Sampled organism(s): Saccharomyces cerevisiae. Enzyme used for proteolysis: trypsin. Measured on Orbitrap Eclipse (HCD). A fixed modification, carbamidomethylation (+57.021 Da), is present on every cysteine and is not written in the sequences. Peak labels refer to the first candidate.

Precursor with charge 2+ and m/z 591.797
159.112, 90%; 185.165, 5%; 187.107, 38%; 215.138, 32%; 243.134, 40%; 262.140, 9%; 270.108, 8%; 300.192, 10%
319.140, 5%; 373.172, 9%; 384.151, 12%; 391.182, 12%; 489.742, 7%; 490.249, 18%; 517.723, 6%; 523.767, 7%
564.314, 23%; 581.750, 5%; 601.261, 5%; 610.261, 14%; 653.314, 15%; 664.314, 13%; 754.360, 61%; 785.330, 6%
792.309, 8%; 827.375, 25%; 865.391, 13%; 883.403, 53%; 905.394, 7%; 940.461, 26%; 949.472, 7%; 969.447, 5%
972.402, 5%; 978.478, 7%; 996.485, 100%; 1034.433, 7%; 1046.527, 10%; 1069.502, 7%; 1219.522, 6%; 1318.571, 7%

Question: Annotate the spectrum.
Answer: b2 (243.134); a2 (215.138); y8 (940.461); y7 (827.375); y4 (490.249); y6 (664.314); b8-H2O (905.394); y9 (1069.502)

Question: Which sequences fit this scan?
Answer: IEIYSSDDLK (0.95)
Probably co-isolated: SVLETYVEDK (2+), giving b2 (187.107); y2 (262.140); b3 (300.192); y3 (391.182); y5 (653.314); y6 (754.360); y7 (883.403); y8 (996.485)